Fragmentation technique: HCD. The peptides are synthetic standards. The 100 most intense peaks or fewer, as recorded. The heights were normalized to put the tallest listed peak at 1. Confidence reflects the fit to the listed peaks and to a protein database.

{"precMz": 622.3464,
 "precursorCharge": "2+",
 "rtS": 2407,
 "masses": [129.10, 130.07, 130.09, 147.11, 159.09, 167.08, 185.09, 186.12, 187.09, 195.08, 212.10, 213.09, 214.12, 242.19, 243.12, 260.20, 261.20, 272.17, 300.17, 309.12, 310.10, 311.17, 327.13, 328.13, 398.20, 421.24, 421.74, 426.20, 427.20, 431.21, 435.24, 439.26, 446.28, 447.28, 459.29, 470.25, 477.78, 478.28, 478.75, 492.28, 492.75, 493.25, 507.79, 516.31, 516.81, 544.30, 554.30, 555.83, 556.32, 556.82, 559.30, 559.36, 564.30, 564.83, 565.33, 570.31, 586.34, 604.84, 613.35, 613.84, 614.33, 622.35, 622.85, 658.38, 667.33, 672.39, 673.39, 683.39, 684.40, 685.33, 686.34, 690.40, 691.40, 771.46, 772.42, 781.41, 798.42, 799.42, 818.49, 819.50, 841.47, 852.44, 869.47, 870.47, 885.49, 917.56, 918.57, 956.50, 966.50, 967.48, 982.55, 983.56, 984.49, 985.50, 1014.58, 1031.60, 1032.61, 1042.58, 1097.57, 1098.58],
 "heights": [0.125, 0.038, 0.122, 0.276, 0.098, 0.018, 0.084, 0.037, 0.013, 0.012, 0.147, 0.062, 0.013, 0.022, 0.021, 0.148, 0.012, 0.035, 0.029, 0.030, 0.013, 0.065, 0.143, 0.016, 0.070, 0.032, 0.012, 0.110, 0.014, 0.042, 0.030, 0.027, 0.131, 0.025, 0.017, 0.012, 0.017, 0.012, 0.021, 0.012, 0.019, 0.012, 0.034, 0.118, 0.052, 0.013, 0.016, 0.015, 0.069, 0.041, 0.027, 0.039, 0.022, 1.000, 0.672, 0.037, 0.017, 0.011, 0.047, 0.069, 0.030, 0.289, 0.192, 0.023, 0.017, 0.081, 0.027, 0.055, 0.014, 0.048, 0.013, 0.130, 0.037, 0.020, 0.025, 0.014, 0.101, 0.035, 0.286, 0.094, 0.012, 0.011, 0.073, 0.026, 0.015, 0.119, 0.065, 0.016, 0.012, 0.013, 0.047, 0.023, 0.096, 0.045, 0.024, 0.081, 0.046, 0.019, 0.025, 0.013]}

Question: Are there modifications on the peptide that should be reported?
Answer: No modifications to list.

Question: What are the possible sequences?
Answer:
1. DPNVKMIWIK [99%]

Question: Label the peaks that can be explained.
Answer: y9++ at 564.83 | y9++ isotope at 565.33 | precursor++ at 622.35 | y6 at 818.49 | y1 at 147.11 | precursor++ isotope at 622.85 | y2 at 260.20 | internal PN at 212.10 | b3 at 327.13 | y3 at 446.28 | y5 at 690.40 | y1-H2O at 129.10 | y1-NH3 at 130.09 | y7 at 917.56 | y8++ at 516.31 | b4 at 426.20 | b7 at 798.42 | immonium W at 159.09 | b8 at 984.49 | y6 isotope at 819.50 | a2 at 185.09 | y8 at 1031.60 | a4 at 398.20 | y9-NH3++ at 556.32 | precursor-NH3++ at 613.84 | internal PNV at 311.17 | y7 isotope at 918.57 | b2 at 213.09 | internal PNVKMI at 683.39 | y8++ isotope at 516.81 | b6 at 685.33 | precursor-H2O++ at 613.35 | y8 isotope at 1032.61 | b8 isotope at 985.50 | internal MIW at 431.21 | y9-NH3++ isotope at 556.82 | y4 at 559.36 | y5 isotope at 691.40 | internal NV-CO at 186.12 | internal PNVKM at 570.31 | internal IW-CO at 272.17 | b7 isotope at 799.42 | y8-NH3++ at 507.79 | b3-H2O at 309.12 | precursor-NH3++ isotope at 614.33 | internal IW at 300.17 | internal PNVK at 439.26 | y3 isotope at 447.28 | y8-NH3 at 1014.58 | y2-H2O at 242.19 | b8++ at 492.75 | b6-H2O at 667.33 | y7++ at 459.29 | b3 isotope at 328.13 | b5 at 554.30 | a8 at 956.50 | internal PNVKMI isotope at 684.40 | b4 isotope at 427.20 | b3-NH3 at 310.10 | internal NV at 214.12 | b8-NH3 at 967.48 | b6 isotope at 686.34 | internal MIWI at 544.30 | b8++ isotope at 493.25 | b2-H2O at 195.08 | y2 isotope at 261.20

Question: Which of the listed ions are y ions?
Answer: y1, y2, y3, y4, y5, y6, y7, y8 and y9.